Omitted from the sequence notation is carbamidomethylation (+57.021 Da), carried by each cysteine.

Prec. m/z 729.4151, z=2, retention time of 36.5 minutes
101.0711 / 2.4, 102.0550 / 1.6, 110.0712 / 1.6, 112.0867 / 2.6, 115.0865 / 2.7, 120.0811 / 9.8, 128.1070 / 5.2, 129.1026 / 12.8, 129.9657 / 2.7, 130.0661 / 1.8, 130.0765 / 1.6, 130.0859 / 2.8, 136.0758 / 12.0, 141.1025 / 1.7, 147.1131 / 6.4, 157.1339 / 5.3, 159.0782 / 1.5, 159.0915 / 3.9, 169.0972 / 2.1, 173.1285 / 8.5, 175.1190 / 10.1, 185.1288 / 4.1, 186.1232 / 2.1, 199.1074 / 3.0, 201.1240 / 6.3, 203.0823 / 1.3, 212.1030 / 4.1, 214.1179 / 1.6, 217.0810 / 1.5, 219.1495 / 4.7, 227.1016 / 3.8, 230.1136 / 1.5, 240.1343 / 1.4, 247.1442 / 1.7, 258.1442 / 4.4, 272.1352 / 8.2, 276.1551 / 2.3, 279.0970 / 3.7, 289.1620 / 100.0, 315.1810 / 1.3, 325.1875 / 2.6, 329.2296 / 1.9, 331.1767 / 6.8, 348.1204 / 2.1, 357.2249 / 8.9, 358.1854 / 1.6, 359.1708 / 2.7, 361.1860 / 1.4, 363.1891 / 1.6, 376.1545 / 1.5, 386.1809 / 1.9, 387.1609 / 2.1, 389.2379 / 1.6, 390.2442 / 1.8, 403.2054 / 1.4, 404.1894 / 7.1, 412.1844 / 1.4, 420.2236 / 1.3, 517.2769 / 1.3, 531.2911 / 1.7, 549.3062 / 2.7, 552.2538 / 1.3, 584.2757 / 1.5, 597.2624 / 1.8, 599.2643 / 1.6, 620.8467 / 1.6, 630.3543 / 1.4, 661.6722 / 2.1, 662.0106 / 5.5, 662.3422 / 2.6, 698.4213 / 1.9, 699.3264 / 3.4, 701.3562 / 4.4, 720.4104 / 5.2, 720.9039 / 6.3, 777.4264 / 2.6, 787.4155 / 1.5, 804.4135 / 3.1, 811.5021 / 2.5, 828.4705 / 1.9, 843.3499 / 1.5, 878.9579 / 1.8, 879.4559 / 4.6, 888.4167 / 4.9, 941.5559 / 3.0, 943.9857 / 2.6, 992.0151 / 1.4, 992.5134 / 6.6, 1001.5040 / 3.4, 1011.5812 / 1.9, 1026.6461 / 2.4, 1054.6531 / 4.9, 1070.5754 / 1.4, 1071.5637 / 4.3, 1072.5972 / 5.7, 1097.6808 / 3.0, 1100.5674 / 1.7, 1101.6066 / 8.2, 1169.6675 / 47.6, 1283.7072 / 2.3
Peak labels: 112.0867 immonium R-NH3; 120.0811 immonium F; 173.1285 a2; 175.1190 y1; 201.1240 b2; 212.1030 int. PN; 272.1352 y2-NH3; 289.1620 y2; 325.1875 int. PNI; 329.2296 a3; 357.2249 b3; 386.1809 y3-H2O; 387.1609 y3-NH3; 404.1894 y3; 517.2769 y4; 620.8467 y10-NH3²⁺; 630.3543 y5; 698.4213 int. PNIFIL; 720.4104 p-H2O²⁺; 720.9039 p-NH3²⁺; 777.4264 y6; 828.4705 b7; 941.5559 b8; 1101.6066 y9; 1169.6675 b10; 1283.7072 b11
Putative peptide: LSRPNIFILN[Deamidated]NR, probability 99%
Modified residues: deamidation on N10 | Calculated mass: 1456.8150 Da | Precursor error: +0.4 ppm | Share of listed intensity explained: 54% | Source protein: Mitofusin-2 (Mfn2, Q80U63) | Protein positions: 248-259 | Protein's organism: Mus musculus | Observed mass: 1456.816 Da

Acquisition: Species: Mus musculus. Proximity labelling study identifying proteins near mitofusin 2: biotinylated proteins from mouse B16F10 melanoma cells stably expressing TurboID-MFN2 were enriched on streptavidin beads and analysed by proteomics. Sample conditions: strain: B16F10; material: cells; genotype: stable expression of TurboID-MFN2; extract: streptavidin pull-down of biotinylated proteins. The proteins had been digested by trypsin. Setup: Q Exactive, HCD.